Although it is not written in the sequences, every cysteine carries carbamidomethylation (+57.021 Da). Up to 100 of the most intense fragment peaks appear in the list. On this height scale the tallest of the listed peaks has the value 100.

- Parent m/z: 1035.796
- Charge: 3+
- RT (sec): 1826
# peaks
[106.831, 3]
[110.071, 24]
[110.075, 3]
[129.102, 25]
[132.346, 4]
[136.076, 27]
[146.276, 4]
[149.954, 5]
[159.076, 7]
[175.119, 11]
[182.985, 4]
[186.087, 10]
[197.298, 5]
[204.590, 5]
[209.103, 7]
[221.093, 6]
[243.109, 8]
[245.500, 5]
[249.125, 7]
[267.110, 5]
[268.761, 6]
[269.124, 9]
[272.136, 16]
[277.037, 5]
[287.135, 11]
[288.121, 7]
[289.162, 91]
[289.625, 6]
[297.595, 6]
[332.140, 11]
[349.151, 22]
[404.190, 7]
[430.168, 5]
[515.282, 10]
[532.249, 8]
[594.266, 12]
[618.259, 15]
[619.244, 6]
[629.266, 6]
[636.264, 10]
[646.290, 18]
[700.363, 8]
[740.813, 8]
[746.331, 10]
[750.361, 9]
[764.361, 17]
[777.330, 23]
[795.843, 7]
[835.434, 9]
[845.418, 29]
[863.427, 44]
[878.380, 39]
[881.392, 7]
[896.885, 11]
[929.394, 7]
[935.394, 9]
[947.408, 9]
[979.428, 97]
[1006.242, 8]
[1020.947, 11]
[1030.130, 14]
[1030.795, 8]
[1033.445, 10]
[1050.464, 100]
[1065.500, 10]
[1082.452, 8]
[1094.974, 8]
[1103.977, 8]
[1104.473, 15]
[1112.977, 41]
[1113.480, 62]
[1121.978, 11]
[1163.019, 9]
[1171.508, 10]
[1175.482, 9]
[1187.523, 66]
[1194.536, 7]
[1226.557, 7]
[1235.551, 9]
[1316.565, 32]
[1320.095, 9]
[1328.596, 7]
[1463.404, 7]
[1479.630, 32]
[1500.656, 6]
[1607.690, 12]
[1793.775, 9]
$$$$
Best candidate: YGQTGEKVW[Oxidation]FTGQQYEHATTMNQDNR
ID confidence: 0.99
PTMs: oxidation on W9
Molecular formula: C133H193N39O46S
Matched intensity: 78%
Cleavages seen: 22 of 25
Measured neutral mass: 3104.366 Da
Peak identities: 110.071 [Imm-H], 136.076 [Imm-Y], 159.076 [TG internal], 175.119 [y1], 186.087 [GQ internal], 209.103 [HA internal], 221.093 [b2], 243.109 [NQ internal], 249.125 [FT internal], 267.110 [EH internal], 269.124 [GQT-H2O internal], 272.136 [y2-NH3], 287.135 [GQT internal], 288.121 [TGE internal], 289.162 [y2], 349.151 [b3], 404.190 [y3], 532.249 [y4], 594.266 [y10²⁺], 618.259 [b6-H2O], 629.266 [y5-NH3], 636.264 [b6], 646.290 [y5], 764.361 [b7], 777.330 [y6], 835.434 [a8], 845.418 [b8-H2O], 863.427 [b8], 878.380 [y7], 896.885 [y15²⁺], 947.408 [y16²⁺], 979.428 [y8], 1020.947 [y17²⁺], 1030.130 [parent-NH3³⁺], 1033.445 [y9-NH3], 1050.464 [y9], 1065.500 [b9], 1112.977 [y18-H2O²⁺], 1113.480 [y18-NH3²⁺], 1121.978 [y18²⁺], 1171.508 [y19²⁺], 1187.523 [y10], 1226.557 [y20-H2O²⁺], 1316.565 [y11], 1320.095 [y22-NH3²⁺], 1328.596 [y22²⁺], 1479.630 [y12], 1607.690 [y13]

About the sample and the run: The sample derives from Prevotella intermedia ATCC 25611 = DSM 20706. Conditions of this sample: strain: ATCC 25611. The digest was prepared with trypsin. The instrument was Orbitrap Fusion Lumos.